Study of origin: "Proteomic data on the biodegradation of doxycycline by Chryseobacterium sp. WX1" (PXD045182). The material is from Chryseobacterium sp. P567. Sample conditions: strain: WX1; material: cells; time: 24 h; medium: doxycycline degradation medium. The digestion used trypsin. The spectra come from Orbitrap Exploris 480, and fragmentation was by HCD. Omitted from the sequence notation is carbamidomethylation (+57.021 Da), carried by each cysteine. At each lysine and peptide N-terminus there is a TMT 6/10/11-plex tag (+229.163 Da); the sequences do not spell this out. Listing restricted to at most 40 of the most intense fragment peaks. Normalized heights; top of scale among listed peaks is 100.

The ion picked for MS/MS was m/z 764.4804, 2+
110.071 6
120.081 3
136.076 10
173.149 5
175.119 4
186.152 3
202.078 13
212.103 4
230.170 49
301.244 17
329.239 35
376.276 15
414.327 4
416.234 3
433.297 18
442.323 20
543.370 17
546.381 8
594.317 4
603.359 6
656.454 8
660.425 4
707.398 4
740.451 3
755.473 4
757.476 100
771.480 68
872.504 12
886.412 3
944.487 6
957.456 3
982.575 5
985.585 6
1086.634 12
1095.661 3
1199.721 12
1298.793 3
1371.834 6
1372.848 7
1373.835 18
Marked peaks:
mz,ion
376.28,y1 +K
433.30,y2 +G
546.38,y3 +I
660.43,y4 +N
757.48,y5 +P
872.50,y6 +D
985.59,y7 +L
1086.63,y8 +T
1199.72,y9 +I
329.24,b1 +V
442.32,b2 +I
543.37,b3 +T
656.45,b4 +L
771.48,b5 +D
982.58,b7 +PN
1095.66,b8 +I
740.45,y5-NH3
301.24,a1
414.33,a2
755.47,precursor-H2O^2
212.10,int(PN)
230.17,intact tag
Candidate: VITLDPNIGK, 99%
Monoisotopic mass: 1526.9438 Da
Precursor mass error: +1.6 ppm
Bond coverage: 9 of 9
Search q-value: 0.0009
Peptide ends: one end was not made by the enzyme
Residues the ladder does not order: none